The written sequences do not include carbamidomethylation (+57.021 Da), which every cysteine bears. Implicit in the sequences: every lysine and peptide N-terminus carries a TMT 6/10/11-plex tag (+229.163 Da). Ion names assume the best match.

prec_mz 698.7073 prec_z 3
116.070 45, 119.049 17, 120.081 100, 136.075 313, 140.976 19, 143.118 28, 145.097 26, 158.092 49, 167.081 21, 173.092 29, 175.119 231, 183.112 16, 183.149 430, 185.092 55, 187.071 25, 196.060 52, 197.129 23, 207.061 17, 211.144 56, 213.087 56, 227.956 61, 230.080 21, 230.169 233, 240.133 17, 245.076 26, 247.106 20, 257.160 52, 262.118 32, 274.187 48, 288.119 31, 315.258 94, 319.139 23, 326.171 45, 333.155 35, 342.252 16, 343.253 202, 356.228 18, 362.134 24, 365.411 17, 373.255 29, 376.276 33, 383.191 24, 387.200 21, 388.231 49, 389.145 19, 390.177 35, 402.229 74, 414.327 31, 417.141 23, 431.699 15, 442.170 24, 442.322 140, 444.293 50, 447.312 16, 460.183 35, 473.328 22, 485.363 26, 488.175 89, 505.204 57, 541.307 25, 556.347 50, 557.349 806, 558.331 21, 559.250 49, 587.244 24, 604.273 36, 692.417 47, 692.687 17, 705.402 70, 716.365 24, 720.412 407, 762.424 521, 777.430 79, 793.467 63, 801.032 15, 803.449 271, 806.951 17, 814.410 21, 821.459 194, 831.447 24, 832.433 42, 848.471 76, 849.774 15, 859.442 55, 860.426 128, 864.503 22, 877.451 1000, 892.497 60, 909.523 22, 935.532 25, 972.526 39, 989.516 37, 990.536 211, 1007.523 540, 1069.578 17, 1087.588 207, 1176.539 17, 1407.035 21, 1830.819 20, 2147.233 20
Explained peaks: 877.451 y8; 557.349 b3; 1007.523 b7; 762.424 y7; 183.149 PI-CO internal; 720.412 b4; 136.075 imm(Y); 803.449 b5-H2O; 230.169 cleaved tag; 175.119 y1; 990.536 y9; 1087.588 y10; 343.253 b1; 821.459 b5; 442.322 b2; 860.426 y8-NH3; 120.081 imm(F); 315.258 a1; 705.402 y6; 793.467 a5; 892.497 b6; 211.144 PI internal; 213.087 DP internal; 185.092 DP-CO internal; 257.160 y2-NH3; 444.293 y4; 158.092 y1-NH3; 274.187 y2; 692.417 a4; 326.171 DPI internal; 989.516 b7-H2O; 390.177 GFNA internal; 333.155 FNA internal; 262.118 FN internal; 288.119 TAD internal; 414.327 a2; 373.255 y3; 173.092 TA internal; 145.097 TA-CO internal; 187.071 AD internal; 541.307 y5-NH3; 383.191 PIN(+0.98)G internal; 319.139 GFN internal; 864.503 a6; 558.331 y5; 356.228 y3-NH3
Putative IDs:
#1 IVDYTADPIN(+0.98)GFNAVVR [firm]
Formula: C92[13C]4H149N22[15N]O29
Calculated mass: 2093.0996 Da
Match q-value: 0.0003
Measured neutral mass: 2093.100 Da

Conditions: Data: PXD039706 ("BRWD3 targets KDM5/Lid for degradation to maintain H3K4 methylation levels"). The sample material stems from Drosophila melanogaster. Conditions of this sample: material: embryos; time: 18-24 h after egg laying; extract: anti-HA immunoprecipitation; mixed conditions: BRWD3-HA IP and Oregon-R control IP, 3 replicates each. The proteins were cleaved with trypsin. The fragmentation method was HCD, and the measurements were made on Orbitrap Fusion.